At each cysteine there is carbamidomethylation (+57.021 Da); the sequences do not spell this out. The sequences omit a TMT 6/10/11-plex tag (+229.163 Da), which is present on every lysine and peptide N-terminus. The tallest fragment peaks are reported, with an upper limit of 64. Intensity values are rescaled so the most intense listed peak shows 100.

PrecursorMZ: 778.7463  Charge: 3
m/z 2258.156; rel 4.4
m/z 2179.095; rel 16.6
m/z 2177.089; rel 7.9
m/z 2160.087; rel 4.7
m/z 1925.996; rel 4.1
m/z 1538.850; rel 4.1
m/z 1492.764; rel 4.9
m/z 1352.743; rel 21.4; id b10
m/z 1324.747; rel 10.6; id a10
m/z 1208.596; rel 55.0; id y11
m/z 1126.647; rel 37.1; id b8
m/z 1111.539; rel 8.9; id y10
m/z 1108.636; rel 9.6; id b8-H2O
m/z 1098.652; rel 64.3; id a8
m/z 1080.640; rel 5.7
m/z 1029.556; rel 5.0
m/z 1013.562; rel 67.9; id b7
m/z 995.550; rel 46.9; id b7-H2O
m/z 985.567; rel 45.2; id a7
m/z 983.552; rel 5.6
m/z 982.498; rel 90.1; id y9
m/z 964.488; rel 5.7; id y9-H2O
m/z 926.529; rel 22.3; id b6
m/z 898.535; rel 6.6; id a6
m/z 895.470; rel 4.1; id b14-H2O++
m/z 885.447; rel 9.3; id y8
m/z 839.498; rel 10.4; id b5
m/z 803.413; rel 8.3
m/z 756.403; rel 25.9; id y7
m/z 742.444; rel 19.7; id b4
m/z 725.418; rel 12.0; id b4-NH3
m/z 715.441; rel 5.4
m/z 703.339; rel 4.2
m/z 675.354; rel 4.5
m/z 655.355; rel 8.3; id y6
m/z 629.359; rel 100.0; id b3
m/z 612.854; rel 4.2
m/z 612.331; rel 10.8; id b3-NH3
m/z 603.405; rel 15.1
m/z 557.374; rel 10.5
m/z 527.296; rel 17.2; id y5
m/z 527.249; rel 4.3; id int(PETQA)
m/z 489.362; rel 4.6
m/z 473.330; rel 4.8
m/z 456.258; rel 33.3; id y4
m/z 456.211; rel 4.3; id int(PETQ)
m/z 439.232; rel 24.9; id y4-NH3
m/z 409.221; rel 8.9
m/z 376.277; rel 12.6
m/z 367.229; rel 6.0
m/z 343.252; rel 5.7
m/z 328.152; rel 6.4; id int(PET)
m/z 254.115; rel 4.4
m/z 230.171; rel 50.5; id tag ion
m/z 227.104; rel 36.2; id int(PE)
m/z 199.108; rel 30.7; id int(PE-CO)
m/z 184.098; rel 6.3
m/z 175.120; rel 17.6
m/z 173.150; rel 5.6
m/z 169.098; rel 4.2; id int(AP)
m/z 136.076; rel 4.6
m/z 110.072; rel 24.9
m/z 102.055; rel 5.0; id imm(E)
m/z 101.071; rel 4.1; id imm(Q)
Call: RQDLPSSLPEPETQAPPRS - 99%
Molecular formula: C97[13C]4H165N28[15N]O34
Calculated monoisotopic mass: 2333.2178 Da
Share of listed intensity explained: 80%
Cleavages seen: 13 of 18
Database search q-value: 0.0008

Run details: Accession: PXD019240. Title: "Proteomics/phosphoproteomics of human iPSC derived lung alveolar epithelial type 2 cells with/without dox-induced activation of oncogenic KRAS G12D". Source organism: Homo sapiens. Recorded for this sample: strain: iPSC line with NKX2-1 GFP and SFTPC tdTomato reporters; material: iPSC-derived alveolar epithelial type 2 cells; genotype: doxycycline-inducible KRAS G12D in AAVS1; extract: whole proteome; tmt mix: doxycycline vs vehicle. The proteins had been digested by trypsin. Spectra were acquired on Q Exactive HF-X. Charge deconvolution was applied to those fragments whose charge was readable.